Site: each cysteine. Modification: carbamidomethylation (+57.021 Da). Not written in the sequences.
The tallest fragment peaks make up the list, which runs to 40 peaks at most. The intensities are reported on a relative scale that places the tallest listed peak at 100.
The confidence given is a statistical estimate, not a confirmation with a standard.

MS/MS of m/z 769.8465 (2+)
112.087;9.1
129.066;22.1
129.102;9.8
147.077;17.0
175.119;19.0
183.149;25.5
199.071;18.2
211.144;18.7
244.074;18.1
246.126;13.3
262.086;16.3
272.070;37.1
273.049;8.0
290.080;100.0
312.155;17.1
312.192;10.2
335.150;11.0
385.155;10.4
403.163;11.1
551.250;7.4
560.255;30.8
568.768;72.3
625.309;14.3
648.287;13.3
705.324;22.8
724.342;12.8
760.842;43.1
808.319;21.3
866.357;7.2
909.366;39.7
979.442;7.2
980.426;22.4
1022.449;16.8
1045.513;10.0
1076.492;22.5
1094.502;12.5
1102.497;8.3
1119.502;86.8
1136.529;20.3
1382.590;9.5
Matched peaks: 175.119 = y1 +R, 335.150 = y2 +C, 1136.529 = y9, 568.768 = y9++, 625.309 = y10++ +L, 705.324 = y11++ +C, 290.080 = b2 +EC, 403.163 = b3 +L, 648.287 = y5-NH3, 808.319 = y6-NH3, 909.366 = y7-NH3, 1022.449 = y8-NH3, 1119.502 = y9-NH3, 560.255 = y9-NH3++, 272.070 = b2-H2O, 385.155 = b3-H2O, 262.086 = a2, 760.842 = precursor-H2O++, 183.149 = internal LP-CO, 211.144 = internal LP, 312.192 = internal PLT, 112.087 = imm R-NH3
Top candidate: ECLPLTCSSRCR
Reliability: 0.90
PTMs: only the fixed ones; Elemental formula: C59H103N21O21S3; Monoisotopic mass: 1537.6800 Da; Precursor error: -1.0 ppm; Intensity explained: 73%; Cleavages seen: 5 of 11

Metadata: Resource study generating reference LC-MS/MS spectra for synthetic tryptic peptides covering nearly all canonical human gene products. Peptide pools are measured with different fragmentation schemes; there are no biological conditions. Recorded for this sample: run type: standard. The data were collected using HCD fragmentation. The sample consists of synthetic peptides.